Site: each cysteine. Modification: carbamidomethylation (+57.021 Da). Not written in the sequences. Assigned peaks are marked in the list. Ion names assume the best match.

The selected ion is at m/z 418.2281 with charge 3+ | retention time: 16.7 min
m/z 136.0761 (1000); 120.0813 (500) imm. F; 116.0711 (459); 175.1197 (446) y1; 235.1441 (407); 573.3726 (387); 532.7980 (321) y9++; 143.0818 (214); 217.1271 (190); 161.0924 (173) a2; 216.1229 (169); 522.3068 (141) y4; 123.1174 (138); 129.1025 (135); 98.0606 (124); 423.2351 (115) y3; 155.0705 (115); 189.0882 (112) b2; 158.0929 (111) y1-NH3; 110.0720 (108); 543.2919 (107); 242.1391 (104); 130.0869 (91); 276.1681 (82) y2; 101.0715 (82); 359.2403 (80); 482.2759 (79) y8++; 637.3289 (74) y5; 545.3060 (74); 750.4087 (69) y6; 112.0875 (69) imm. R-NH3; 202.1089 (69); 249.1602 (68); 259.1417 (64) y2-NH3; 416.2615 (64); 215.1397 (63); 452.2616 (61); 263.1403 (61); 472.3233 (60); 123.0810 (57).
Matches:
* STTGRLDVFTR (prob. 99%)
Modified residues: none
Intensity explained: 34%
From protein: Putative 2-deoxycytidine 5-triphosphate deaminase (NITMOv2_4080, A0A0K2GHY9)
Position in protein: 117-127
Measured neutral mass: 1251.662 Da
Stretches of unproven order: S1-T2, G4-R5

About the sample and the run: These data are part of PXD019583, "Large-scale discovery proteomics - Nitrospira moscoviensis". The sample was taken from Nitrospira moscoviensis. Proteolytic enzyme: trypsin. Spectra from Q Exactive.